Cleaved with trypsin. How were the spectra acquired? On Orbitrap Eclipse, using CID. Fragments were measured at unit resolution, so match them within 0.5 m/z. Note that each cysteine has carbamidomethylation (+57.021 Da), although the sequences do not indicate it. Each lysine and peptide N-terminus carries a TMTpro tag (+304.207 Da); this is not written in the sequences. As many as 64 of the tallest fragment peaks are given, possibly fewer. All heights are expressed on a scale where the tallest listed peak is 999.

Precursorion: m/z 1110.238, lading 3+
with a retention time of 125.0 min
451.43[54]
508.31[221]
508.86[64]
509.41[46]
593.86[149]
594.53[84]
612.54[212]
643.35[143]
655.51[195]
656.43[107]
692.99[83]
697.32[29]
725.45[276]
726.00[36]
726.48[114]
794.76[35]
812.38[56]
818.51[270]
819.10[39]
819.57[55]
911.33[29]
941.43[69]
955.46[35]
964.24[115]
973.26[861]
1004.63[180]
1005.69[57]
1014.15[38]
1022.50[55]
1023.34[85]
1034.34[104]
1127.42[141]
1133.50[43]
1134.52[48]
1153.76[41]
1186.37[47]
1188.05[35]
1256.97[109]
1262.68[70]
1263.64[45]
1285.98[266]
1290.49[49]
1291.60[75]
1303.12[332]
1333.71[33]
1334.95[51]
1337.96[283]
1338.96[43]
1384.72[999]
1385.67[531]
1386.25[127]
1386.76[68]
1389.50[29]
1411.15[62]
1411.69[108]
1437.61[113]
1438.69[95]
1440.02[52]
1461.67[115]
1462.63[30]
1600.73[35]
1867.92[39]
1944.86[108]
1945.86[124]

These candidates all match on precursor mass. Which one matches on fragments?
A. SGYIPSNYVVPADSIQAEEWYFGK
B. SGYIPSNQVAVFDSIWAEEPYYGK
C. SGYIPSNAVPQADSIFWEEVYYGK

A; SGYIPSNYVVPADSIQAEEWYFGK.

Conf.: 0.99
Peak identities: y(1) (451.43), y(2) (508.31), b(8)^2 (593.86), b(3) (612.54), b(9)^2 (643.35), y(3) (655.51), y(3) isotope (656.43), b(10)^2 (692.99), b(4) (725.45), y(4) (818.51), y(14)-H2O^2 (964.24), y(14)^2 (973.26), y(5) (1004.63), y(5) isotope (1005.69), y(15)^2 (1022.50), b(17)^2 (1034.34), y(6) (1133.50), y(17)^2 (1153.76), y(7) (1262.68), y(7) isotope (1263.64), y(20)^2 (1303.12), y(8) (1333.71), b(21)^2 (1337.96), b(10) (1384.72), b(10) isotope (1385.67), b(22)^2 (1411.69), b(23)^2 (1440.02), y(9) (1461.67), y(9) isotope (1462.63), b(15) (1867.92), y(14) (1944.86), y(14) isotope (1945.86)